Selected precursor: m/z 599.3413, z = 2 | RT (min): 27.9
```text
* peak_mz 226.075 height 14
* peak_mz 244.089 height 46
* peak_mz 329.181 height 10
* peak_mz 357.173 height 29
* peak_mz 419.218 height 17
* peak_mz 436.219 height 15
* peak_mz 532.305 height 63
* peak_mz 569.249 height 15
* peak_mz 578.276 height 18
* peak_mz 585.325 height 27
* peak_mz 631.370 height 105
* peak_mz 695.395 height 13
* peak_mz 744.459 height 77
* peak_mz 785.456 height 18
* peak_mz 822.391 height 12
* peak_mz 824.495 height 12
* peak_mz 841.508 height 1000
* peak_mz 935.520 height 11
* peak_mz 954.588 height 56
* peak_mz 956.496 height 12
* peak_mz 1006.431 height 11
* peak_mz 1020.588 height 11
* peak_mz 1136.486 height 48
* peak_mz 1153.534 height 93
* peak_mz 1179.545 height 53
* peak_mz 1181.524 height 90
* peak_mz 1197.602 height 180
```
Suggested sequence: ENIPIVLTGNK, probability 99%
PTMs: none
Calculated monoisotopic mass: 1196.6765 Da
Intensity explained: 69%
Species: Periconia digitata
Observed mass: 1196.668 Da
Termini: one end was not made by the enzyme
Peak assignments:
| m/z | ion |
|---|---|
| 244.089 | b2 |
| 329.181 | a3 |
| 357.173 | b3 |
| 419.218 | y4 |
| 436.219 | b4-H2O |
| 532.305 | y5 |
| 631.370 | y6 |
| 744.459 | y7 |
| 824.495 | y8-NH3 |
| 841.508 | y8 |
| 954.588 | y9 |

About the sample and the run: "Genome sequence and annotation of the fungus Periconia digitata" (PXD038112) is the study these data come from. The sample was prepared from Periconia digitata. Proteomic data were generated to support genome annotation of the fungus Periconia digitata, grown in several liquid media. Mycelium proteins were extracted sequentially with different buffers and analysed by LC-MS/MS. The sample: strain: Y3 (CNCM I-4278); material: mycelium. Enzymatic digestion was performed using trypsin. MS instrument: timsTOF Pro.